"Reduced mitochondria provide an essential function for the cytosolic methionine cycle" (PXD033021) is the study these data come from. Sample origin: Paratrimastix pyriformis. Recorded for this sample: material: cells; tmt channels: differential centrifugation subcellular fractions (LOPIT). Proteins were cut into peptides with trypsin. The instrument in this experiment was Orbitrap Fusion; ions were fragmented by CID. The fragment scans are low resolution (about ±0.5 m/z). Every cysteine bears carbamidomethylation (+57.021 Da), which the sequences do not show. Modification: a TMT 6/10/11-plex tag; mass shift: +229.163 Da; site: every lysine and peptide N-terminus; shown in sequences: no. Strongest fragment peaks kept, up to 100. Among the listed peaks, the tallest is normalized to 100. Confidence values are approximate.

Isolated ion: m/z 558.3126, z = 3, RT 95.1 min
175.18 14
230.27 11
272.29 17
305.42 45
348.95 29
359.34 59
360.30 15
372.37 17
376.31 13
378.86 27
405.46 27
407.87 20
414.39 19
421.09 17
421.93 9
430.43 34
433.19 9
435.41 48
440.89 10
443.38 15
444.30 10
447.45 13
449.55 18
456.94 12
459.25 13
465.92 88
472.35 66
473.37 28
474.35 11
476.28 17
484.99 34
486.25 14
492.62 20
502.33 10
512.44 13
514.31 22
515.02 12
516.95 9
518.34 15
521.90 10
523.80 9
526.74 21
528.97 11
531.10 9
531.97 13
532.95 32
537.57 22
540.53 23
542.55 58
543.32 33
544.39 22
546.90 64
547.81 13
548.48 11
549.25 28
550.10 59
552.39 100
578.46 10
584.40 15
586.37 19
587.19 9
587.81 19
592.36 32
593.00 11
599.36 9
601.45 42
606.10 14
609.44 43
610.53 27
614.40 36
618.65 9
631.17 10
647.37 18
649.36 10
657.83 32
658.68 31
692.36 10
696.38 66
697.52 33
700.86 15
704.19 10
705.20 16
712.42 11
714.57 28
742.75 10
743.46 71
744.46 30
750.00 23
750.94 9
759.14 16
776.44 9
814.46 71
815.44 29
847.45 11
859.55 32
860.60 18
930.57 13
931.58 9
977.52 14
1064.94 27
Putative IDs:
* EIAAEAYSHILAR | almost certain, 99%
Modifications: only the fixed ones
Molecular formula: C72[13C]4H122N19[15N]O22
Theoretical neutral mass: 1671.9147 Da
Share of listed intensity explained: 46%
Protein: N-acylglucosamine 2-epimerase (PAPYR_3440, A0ABQ8UMJ9)
Location: 152-164
Organism: Paratrimastix pyriformis
Residues the ladder does not order: E1-A4, H9-L11
Explained peaks: y1 at 175.18, y5^2+ at 305.42, y6^2+ at 348.95, y3 or b1 at 359.34, b6^2+ at 407.87, y7^2+ at 430.43, y8^2+ at 465.92, y4 or b2 at 472.35, b8^2+ at 532.95, precursor-H2O^3+ at 552.39, a4 at 586.37, y11^2+ or b9^2+ at 601.45, y5 at 609.44, b4 at 614.40, y12^2+ or b10^2+ at 657.83, y6 at 696.38, y6 iso1 at 697.52, b11^2+ at 714.57, b5 at 743.46, b5 iso1 at 744.46, b12^2+ at 750.00, b6 at 814.46, b6 iso1 at 815.44, y7 at 859.55, y7 iso1 at 860.60, y8 at 930.57, y8 iso1 at 931.58, b7 at 977.52